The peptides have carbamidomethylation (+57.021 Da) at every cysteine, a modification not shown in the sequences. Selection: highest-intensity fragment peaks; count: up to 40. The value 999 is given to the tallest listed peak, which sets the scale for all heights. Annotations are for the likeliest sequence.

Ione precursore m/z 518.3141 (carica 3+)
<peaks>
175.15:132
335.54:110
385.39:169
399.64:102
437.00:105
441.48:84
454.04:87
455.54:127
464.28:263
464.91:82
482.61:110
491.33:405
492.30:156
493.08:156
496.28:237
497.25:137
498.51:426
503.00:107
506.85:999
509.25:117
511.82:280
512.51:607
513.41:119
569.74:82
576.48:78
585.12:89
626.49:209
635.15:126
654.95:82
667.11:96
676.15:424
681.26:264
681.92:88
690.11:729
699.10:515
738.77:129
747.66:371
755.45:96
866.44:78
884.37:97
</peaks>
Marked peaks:
y1 +R 175.15
y3 +PI 385.39
y5 +IK 626.49
y6 +E 755.45
y10^2 635.15
y11^2 +K 699.10
b5^2 335.54
b6^2 +E 399.64
b7^2 +E 464.28
b9^2 +IK 585.12
b11^2 +PI 690.11
y7-H2O 866.44
b7-H2O^2 455.54
b4-NH3 or y4-NH3 496.28
b8-H2O^2 or y8-H2O^2 511.82
y4 or b4 513.41
precursor-H2O^3 512.51
ID: RKLDREEIKPIR
Est. probability: 99%
Mods: none; Elemental formula: C67H121N23O19; Mass error: -0.3 ppm; Explained intensity: 46%; Bonds covered: 7 of 11; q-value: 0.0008; Protein: Carnitine O-palmitoyltransferase 1, liver isoform (CPT1A, P50416); Location: 284-295; Species: Homo sapiens

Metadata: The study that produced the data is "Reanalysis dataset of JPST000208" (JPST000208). The sample comes from Homo sapiens. The sample: material: cultured cells; health: colorectal cancer; mixed cell lines: SW480 (non-metastatic) and SW620 (metastatic). Digest: trypsin. Instrument: LTQ Orbitrap Velos. MS2 resolution: low (0.5 m/z tolerance).